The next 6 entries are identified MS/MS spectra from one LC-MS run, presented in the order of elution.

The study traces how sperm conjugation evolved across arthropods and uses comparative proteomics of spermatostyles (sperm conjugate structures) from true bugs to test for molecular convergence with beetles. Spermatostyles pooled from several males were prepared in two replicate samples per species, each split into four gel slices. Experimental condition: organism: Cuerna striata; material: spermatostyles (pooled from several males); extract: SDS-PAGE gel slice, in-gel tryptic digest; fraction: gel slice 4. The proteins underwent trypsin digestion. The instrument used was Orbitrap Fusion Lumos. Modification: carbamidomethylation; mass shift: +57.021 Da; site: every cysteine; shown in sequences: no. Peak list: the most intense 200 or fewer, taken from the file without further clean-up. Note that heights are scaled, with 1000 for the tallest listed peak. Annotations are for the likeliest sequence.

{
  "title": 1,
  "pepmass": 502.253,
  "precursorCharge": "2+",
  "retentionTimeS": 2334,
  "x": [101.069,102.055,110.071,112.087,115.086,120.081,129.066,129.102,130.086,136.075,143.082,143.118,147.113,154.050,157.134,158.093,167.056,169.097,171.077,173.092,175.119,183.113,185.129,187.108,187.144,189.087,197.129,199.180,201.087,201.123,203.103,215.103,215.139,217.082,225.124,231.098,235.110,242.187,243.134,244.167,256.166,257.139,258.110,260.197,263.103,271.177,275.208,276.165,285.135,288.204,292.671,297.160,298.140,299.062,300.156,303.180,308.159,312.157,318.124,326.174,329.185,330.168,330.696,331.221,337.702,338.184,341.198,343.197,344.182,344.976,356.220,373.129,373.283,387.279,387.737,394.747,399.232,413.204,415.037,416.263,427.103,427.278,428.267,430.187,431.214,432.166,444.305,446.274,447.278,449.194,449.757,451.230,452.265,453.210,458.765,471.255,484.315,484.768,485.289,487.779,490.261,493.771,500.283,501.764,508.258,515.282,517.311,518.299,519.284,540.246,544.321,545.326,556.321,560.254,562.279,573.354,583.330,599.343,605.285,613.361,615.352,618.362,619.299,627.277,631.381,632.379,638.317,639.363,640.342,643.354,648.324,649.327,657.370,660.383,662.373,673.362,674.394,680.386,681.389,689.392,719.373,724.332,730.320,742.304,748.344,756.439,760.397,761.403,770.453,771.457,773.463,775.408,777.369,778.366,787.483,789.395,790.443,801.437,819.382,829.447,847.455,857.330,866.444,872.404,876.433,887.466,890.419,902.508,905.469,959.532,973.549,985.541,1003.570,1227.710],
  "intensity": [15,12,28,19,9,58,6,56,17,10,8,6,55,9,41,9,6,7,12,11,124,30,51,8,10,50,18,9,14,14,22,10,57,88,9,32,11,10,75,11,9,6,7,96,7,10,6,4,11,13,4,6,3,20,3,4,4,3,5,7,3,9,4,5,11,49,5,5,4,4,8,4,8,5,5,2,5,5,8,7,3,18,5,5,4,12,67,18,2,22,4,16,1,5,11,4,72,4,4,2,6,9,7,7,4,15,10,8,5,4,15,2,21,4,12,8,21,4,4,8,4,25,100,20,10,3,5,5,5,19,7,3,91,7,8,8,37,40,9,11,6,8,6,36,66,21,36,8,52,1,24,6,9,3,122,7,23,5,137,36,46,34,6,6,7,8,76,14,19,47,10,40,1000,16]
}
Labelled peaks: 175.12 y1 +R | 449.19 y3 +NC | 562.28 y4 +I | 619.30 y5 +G | 748.34 y6 +E | 819.38 y7 +A | 890.42 y8 +A | 185.13 b2 +LA | 256.17 b3 +A | 158.09 y1-NH3 | 318.12 y2-NH3 | 432.17 y3-NH3 | 872.40 y8-H2O | 157.13 a2 | 102.06 E immonium | 112.09 R-NH3 immonium
Interpretation: LAAEGINCR (confident)
Monoisotopic mass: 1002.4917 Da; Bonds covered: 7 of 8; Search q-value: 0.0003; Protein match: transketolase (g.28438, A0A1B6FLZ4); Position in protein: 526-534
Apparently also in the isolation window: SEITELRR, 2+, precursor 502.28. Ions: 217.08 b2 | 330.17 b3 | 331.22 y2 | 431.21 b4 | 444.31 y3 | 674.39 y5 | 787.48 y6 | 829.45 b7

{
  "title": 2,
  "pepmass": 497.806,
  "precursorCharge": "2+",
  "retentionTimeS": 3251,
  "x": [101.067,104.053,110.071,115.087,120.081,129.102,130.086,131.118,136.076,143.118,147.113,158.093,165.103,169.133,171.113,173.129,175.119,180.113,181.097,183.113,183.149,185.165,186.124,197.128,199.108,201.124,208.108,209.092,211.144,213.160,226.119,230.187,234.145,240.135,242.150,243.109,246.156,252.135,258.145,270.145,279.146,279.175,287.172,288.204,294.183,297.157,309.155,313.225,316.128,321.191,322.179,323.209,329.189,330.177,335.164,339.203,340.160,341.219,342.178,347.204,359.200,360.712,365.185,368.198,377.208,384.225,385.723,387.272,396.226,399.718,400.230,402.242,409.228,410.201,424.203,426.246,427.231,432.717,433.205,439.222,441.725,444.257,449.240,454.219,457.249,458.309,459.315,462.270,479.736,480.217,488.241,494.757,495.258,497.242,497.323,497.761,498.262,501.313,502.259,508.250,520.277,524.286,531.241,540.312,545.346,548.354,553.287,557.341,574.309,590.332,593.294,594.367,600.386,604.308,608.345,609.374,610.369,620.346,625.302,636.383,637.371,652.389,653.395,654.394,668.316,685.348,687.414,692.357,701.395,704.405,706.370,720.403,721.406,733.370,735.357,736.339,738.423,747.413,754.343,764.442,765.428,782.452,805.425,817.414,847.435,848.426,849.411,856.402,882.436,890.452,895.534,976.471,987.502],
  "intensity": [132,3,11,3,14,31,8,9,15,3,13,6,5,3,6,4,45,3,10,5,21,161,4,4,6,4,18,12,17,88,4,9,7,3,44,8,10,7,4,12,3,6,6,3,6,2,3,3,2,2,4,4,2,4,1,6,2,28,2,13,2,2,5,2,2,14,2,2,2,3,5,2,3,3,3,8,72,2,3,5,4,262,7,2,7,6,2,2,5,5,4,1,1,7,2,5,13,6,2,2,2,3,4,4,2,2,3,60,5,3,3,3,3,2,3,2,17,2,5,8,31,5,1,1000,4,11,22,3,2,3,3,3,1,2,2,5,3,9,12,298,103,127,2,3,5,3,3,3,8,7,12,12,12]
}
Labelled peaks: 175.12 y1 +R | 246.16 y2 +A | 347.20 y3 +T | 444.26 y4 +P | 557.34 y5 +L | 279.18 y5 2+ | 654.39 y6 +P | 782.45 y7 +Q | 895.53 y8 +L | 213.16 b2 +VL | 341.22 b3 +Q | 158.09 y1-NH3 | 330.18 y3-NH3 | 426.25 y4-H2O | 427.23 y4-NH3 | 540.31 y5-NH3 | 636.38 y6-H2O | 637.37 y6-NH3 | 764.44 y7-H2O | 765.43 y7-NH3 | 323.21 b3-H2O | 185.17 a2 | 313.23 a3 | 171.11 int PT-CO | 181.10 int PT-H2O | 183.15 int PL-CO | 199.11 int PT | 211.14 int PL | 226.12 int QP | 242.15 int LQ | 252.14 int PTA-H2O | 270.15 int PTA | 339.20 int LQP
Interpretation: VLQPLPTAR (confident)
Monoisotopic mass: 993.5971 Da; Bonds covered: 8 of 8; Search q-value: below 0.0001; Protein match: Uncharacterized protein (g.9705, A0A1B6FYH9); Position in protein: 118-126

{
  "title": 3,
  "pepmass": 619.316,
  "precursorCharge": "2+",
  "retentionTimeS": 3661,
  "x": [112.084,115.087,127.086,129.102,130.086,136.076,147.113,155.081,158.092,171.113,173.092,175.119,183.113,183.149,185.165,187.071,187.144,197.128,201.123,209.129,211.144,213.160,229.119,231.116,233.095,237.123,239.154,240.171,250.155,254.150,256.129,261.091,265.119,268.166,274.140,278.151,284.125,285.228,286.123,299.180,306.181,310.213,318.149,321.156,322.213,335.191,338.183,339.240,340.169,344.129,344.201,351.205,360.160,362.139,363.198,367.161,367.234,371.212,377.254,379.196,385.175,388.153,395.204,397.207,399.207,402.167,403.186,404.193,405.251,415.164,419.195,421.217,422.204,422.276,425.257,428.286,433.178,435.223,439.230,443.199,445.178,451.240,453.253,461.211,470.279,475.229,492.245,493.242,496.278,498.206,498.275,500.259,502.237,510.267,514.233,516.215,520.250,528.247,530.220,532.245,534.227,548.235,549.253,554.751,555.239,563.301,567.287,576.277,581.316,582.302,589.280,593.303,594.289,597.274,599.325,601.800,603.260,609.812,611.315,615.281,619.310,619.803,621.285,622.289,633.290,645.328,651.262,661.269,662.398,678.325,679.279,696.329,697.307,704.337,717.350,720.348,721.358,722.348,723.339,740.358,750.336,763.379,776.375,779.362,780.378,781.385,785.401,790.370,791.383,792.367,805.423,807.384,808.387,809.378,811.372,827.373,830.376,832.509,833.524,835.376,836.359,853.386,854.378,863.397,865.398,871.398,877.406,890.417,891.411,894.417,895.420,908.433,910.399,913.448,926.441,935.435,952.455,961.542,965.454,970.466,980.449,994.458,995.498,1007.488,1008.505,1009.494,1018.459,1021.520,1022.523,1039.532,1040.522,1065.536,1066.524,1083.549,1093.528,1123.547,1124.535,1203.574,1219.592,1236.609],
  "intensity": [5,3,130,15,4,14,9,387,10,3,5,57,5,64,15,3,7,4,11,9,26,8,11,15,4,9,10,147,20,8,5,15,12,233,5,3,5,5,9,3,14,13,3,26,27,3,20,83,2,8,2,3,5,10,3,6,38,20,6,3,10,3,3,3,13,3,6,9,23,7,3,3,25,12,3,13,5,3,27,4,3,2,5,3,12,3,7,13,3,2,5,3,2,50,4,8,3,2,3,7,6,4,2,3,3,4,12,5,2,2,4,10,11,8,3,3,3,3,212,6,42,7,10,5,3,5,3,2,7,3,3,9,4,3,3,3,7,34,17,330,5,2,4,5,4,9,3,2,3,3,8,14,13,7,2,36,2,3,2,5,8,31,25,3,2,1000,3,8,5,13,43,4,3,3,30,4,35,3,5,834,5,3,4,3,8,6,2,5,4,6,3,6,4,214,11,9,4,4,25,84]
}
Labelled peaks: 175.12 y1 +R | 338.18 y2 +Y | 439.23 y3 +T | 510.27 y4 +A | 611.32 y5 +T | 740.36 y6 +E | 871.40 y7 +M | 970.47 y8 +V | 1083.55 y9 +I | 155.08 b2 +GP | 268.17 b3 +I | 367.23 b4 +V | 498.28 b5 +M | 158.09 y1-NH3 | 321.16 y2-NH3 | 421.22 y3-H2O | 422.20 y3-NH3 | 493.24 y4-NH3 | 593.30 y5-H2O | 594.29 y5-NH3 | 722.35 y6-H2O | 853.39 y7-H2O | 854.38 y7-NH3 | 952.46 y8-H2O | 1065.54 y9-H2O | 1066.52 y9-NH3 | 250.16 b3-H2O | 781.39 b8-H2O | 127.09 a2 | 240.17 a3 | 339.24 a4 | 470.28 a5 | 173.09 int TA | 183.15 int PI-CO | 185.17 int IV-CO | 211.14 int PI | 213.16 int IV | 231.12 int VM | 233.10 int ME-CO | 237.12 int TY-CO | 256.13 int TAT-H2O | 261.09 int ME | 265.12 int TY | 274.14 int TAT | 310.21 int PIV | 344.13 int MET-H2O | 344.20 int IVM | 360.16 int VME | 362.14 int MET | 433.18 int META | 136.08 Y immonium
Interpretation: GPIVMETATYR (confident)
Monoisotopic mass: 1236.6173 Da; Bonds covered: 9 of 10; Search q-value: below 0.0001

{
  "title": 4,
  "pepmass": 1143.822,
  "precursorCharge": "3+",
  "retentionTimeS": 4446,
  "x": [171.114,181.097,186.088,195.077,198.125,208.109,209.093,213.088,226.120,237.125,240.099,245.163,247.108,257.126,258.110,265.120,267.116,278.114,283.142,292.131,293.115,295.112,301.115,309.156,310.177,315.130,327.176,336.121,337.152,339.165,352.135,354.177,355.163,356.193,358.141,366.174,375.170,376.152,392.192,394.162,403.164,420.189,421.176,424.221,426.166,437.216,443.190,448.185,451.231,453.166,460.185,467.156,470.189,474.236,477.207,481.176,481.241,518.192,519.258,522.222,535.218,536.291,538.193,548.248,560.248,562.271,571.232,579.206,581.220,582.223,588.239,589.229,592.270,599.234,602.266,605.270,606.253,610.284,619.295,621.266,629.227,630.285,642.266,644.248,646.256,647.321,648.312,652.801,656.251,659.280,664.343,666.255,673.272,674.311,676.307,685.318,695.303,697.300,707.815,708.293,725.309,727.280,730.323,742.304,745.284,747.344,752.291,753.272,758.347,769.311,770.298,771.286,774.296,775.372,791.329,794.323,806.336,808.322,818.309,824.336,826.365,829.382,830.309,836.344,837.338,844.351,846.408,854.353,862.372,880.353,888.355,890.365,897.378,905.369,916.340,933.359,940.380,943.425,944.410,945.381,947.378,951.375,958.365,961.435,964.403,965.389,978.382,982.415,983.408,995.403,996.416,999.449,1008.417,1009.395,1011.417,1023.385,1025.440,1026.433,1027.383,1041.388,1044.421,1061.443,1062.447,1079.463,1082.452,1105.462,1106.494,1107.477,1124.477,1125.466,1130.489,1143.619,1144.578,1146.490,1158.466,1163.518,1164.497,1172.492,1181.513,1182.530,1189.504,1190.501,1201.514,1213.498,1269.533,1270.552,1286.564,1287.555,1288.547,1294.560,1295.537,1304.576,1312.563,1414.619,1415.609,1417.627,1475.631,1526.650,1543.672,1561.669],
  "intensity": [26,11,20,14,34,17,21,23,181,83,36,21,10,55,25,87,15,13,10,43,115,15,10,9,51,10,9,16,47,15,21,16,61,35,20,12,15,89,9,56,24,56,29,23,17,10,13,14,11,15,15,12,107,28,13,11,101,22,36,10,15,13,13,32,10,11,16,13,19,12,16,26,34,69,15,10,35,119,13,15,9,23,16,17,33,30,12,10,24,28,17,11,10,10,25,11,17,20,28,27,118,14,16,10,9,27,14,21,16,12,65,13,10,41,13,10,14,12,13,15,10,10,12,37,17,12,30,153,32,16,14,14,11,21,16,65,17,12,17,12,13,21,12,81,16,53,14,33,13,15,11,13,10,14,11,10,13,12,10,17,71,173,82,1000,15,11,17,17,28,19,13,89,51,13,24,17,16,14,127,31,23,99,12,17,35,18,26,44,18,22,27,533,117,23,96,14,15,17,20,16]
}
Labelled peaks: 310.18 y2 +YK | 424.22 y3 +N | 481.24 y4 +G | 610.28 y5 +E | 725.31 y6 +D | 854.35 y7 +E | 982.42 y8 +Q | 1079.46 y9 +P | 1304.58 y11 +PQ | 652.80 y11 2+ | 1561.67 y13 +EQ | 171.11 b2 +VA | 356.19 b4 +GQ | 519.26 b5 +Y | 647.32 b6 +Q | 775.37 b7 +Q | 846.41 b8 +A | 961.44 b9 +D | 1181.51 b11 +YG | 1312.56 b12 +M | 1475.63 b13 +Y | 592.27 y5-H2O | 708.29 y6-NH3 | 836.34 y7-H2O | 964.40 y8-H2O | 965.39 y8-NH3 | 1061.44 y9-H2O | 1189.50 y10-H2O | 1190.50 y10-NH3 | 1286.56 y11-H2O | 1287.56 y11-NH3 | 1414.62 y12-H2O | 1415.61 y12-NH3 | 707.82 y12-H2O 2+ | 1543.67 y13-H2O | 339.17 b4-NH3 | 630.29 b6-NH3 | 758.35 b7-NH3 | 829.38 b8-NH3 | 943.43 b9-H2O | 944.41 b9-NH3 | 1106.49 b10-H2O | 1107.48 b10-NH3 | 1163.52 b11-H2O | 1164.50 b11-NH3 | 1294.56 b12-H2O | 1295.54 b12-NH3 | 186.09 int GQ | 198.13 int QP-CO | 226.12 int QP | 237.13 int TY-CO | 240.10 int EQ-H2O | 247.11 int TY-H2O | 257.13 int QQ | 258.11 int EQ | 265.12 int TY | 267.12 int MY-CO | 278.11 int NY | 292.13 int QY | 293.12 int YE | 295.11 int MY | 301.12 int EGN | 315.13 int QAD | 336.12 int DYG | 337.15 int EQP-H2O | 352.14 int YGM | 354.18 int QPQ | 355.16 int EQP | 376.15 int YET-H2O | 394.16 int YET | 420.19 int QYQ | 443.19 int QQAD | 451.23 int QPQP | 470.19 int PQED | 477.21 int GQYQ | 481.18 int GMYE | 522.22 int TYEQ | 548.25 int QYQQ | 599.23 int PQEDE | 656.25 int PQEDEG | 695.30 int PQPQED | 1062.45 y9-H2O isotope
Interpretation: VAGQYQQADYGMYETYEQPQPQEDEGNYK (confident)
Monoisotopic mass: 3428.4415 Da; Bonds covered: 20 of 28; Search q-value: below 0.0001

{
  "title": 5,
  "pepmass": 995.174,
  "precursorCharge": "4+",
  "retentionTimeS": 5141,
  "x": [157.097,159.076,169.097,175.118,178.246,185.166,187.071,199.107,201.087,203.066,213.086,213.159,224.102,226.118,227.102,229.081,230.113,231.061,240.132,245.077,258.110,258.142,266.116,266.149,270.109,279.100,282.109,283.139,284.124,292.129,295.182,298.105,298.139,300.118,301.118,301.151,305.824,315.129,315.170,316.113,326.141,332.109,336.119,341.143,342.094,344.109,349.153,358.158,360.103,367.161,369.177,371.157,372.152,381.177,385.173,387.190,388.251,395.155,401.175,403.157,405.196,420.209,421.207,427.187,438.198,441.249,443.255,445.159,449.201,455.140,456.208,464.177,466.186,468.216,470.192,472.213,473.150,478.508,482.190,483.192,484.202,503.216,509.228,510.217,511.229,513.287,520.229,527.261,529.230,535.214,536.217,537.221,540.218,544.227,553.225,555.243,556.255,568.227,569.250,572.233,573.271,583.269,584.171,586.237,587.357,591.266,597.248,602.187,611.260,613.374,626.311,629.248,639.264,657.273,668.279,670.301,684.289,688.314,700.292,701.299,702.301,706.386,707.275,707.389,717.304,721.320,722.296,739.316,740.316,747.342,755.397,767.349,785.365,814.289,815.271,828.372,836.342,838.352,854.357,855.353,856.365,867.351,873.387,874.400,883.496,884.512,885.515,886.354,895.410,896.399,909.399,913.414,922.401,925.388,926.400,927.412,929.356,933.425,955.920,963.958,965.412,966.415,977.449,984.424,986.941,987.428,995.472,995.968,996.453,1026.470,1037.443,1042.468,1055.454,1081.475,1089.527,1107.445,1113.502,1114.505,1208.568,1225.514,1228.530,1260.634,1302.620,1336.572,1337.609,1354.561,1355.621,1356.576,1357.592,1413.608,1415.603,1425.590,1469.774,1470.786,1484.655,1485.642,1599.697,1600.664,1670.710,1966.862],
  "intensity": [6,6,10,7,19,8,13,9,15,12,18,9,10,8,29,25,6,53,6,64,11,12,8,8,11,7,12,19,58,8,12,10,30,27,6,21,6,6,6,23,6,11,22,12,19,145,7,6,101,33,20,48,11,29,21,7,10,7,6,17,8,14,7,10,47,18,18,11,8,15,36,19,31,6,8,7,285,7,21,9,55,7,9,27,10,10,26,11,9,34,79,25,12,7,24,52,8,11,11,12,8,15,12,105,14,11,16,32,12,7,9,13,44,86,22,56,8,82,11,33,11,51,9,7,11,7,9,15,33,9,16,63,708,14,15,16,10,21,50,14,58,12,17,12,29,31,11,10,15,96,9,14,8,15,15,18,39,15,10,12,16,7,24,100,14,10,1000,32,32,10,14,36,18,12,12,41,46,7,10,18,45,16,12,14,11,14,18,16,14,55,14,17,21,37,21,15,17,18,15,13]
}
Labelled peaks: 405.20 y3 +EEK | 520.23 y4 +D | 591.27 y5 +A | 688.31 y6 +P | 785.37 y7 +P | 913.41 y8 +Q | 1042.47 y9 +E | 1113.50 y10 +A | 1228.53 y11 +D | 1356.58 y13 +GA | 1413.61 y14 +G | 1484.66 y15 +A | 1670.71 y17 +AD | 984.42 y20 2+ +PEA | 909.40 y37 4+ | 229.08 b2 +(ac)-AD | 344.11 b3 +D | 473.15 b4 +E | 586.24 b5 +L | 657.27 b6 +A | 258.14 y2-H2O | 387.19 y3-H2O | 670.30 y6-H2O | 767.35 y7-H2O | 895.41 y8-H2O | 896.40 y8-NH3 | 455.14 b4-H2O | 568.23 b5-H2O | 639.26 b6-H2O | 201.09 a2 | 316.11 a3 | 445.16 a4 | 159.08 int DA-CO | 169.10 int AP | 187.07 int DA | 199.11 int PE-CO | 203.07 int SD | 213.09 int PD | 226.12 int QP | 227.10 int PE | 230.11 int EQ-CO | 231.06 int DD | 245.08 int DE | 258.11 int EQ | 266.15 int PPA | 282.11 int PSD-H2O | 284.12 int APD | 298.14 int APE | 300.12 int PSD | 315.13 int DAQ | 342.09 int DDE-H2O | 358.16 int DEL | 360.10 int DDE | 369.18 int APEA | 371.16 int PSDA | 381.18 int PPAD | 385.17 int PDAT | 456.21 int PDATA | 484.20 int PEAAD | 510.22 int PPADE | 555.24 int PEAADA | 597.25 int PSDAPE | 1114.51 y10 isotope | 1357.59 y13 isotope
Interpretation: (ac)-ADDELAPDATAVDDAQPSDAPEAADAGGADAEQPPADEEK (probable)
Monoisotopic mass: 3976.6730 Da; Bonds covered: 19 of 39; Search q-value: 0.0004; Protein match: Uncharacterized protein (g.16097, A0A1B6G5A7); Position in protein: 2-41

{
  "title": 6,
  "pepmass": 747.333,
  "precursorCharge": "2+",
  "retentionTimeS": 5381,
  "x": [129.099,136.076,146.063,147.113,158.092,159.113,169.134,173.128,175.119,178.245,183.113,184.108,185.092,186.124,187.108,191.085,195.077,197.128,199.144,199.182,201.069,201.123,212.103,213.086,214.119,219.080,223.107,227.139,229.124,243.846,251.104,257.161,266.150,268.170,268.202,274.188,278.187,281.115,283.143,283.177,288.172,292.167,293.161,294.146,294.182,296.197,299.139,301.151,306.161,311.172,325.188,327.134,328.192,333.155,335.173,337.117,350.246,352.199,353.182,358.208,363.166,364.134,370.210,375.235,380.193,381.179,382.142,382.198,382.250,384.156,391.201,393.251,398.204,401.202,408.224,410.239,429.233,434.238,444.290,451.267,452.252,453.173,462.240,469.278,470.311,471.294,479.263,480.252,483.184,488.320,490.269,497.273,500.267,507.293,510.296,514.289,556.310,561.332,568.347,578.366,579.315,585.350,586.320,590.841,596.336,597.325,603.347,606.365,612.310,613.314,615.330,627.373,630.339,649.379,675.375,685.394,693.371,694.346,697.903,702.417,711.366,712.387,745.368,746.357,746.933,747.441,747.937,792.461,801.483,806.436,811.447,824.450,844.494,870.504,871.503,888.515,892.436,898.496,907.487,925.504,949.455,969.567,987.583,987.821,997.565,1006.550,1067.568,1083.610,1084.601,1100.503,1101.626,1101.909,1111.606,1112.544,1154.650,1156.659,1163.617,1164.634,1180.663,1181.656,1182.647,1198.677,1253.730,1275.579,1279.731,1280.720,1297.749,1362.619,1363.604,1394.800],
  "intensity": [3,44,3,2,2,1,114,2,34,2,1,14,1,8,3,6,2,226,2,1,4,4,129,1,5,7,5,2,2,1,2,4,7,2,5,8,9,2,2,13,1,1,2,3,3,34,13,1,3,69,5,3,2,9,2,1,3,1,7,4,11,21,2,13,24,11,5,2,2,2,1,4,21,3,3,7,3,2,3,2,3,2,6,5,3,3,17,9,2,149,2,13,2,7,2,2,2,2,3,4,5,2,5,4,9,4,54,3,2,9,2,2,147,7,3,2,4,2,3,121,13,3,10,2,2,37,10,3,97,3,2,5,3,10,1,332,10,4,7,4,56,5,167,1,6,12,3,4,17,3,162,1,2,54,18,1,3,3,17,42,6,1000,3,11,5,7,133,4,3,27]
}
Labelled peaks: 175.12 y1 +R | 306.16 y2 +M | 630.34 y5 +PNL | 745.37 y6 +D | 892.44 y7 +F | 949.46 y8 +G | 1275.58 y10 +YY | 1362.62 y11 +S | 219.08 b2 +MS | 382.14 b3 +Y | 158.09 y1-NH3 | 613.31 y5-NH3 | 201.07 b2-H2O | 364.13 b3-H2O | 191.09 a2 | 136.08 Y immonium
Interpretation: MSYYGFDPNLMR (probable)
Monoisotopic mass: 1492.6479 Da; Bonds covered: 9 of 11; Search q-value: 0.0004; Protein match: Protein FAM154B (g.17427, A0A1B6FNK7); Position in protein: 61-72
Apparently also in the isolation window: VPVPNVSVVDLTVR, 2+, precursor 747.44. Ions: 197.13 b2 | 274.19 y2 | 296.20 b3 | 375.24 y3 | 393.25 b4 | 488.32 y4 | 507.29 b5 | 603.35 y5 | 606.37 b6 | 702.42 y6 | 792.46 b8 | 801.48 y7 | 888.52 y8 | 987.58 y9 | 1006.55 b10 | 1101.63 y10 | 1198.68 y11 | 1297.75 y12 | 1394.80 y13